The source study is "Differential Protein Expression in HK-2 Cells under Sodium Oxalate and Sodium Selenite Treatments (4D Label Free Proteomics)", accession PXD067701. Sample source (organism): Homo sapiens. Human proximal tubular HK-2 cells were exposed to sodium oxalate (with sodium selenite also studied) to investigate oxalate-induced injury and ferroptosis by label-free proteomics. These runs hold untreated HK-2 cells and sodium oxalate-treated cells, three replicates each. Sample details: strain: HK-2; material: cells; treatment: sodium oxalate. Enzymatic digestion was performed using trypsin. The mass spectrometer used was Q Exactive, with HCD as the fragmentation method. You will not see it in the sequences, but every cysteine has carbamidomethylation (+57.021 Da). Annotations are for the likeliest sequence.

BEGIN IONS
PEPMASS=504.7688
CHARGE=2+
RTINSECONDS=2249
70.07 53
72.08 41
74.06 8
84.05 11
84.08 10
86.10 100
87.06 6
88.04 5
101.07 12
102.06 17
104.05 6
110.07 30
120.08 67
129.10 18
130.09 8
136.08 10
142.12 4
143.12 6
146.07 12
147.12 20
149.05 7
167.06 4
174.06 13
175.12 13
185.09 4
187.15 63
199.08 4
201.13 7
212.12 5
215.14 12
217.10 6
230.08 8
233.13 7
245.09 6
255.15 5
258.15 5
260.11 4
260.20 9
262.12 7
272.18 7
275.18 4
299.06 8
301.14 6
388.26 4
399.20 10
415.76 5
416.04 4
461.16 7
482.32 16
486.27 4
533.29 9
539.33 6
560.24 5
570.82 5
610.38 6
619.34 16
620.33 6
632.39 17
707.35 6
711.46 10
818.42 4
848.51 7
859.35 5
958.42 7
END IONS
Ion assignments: no assignments
Candidates, best first: none found
Observed mass: 1007.523 Da